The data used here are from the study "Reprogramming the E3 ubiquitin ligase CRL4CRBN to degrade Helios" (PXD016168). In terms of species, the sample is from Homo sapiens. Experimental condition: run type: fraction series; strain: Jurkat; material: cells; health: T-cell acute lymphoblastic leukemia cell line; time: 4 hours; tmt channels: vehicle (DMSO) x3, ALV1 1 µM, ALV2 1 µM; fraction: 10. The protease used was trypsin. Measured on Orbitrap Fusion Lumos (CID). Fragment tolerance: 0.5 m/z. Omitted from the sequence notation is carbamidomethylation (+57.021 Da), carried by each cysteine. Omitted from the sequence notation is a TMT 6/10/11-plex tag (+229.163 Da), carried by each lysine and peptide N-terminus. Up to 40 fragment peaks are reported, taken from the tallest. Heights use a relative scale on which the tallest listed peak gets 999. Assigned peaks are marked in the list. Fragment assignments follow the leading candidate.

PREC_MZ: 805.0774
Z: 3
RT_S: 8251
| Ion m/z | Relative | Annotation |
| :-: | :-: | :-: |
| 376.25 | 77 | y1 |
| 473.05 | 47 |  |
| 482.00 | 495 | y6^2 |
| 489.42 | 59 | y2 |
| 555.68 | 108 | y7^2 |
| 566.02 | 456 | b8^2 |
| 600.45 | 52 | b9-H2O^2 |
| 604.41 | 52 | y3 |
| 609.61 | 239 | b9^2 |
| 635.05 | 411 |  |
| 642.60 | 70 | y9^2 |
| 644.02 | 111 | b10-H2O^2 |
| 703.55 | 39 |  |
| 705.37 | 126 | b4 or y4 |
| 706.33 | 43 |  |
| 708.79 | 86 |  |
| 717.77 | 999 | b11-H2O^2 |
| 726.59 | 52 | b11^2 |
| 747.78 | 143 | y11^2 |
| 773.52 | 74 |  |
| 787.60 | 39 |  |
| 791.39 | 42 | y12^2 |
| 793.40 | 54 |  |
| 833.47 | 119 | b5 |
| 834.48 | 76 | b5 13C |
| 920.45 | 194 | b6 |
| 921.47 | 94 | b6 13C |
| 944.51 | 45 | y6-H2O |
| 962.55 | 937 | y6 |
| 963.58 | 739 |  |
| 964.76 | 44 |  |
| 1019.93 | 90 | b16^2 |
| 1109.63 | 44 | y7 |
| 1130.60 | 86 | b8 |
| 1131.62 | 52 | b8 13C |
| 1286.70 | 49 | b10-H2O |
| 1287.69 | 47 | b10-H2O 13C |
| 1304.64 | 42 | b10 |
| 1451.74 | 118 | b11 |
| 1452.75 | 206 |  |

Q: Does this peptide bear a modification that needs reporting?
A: The answer is no.

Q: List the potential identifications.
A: DTCVQSPISSFPCTDLK [0.99]

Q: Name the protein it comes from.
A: Beta/gamma crystallin domain-containing protein 1 (CRYBG1, Q9Y4K1), residues 887 to 903.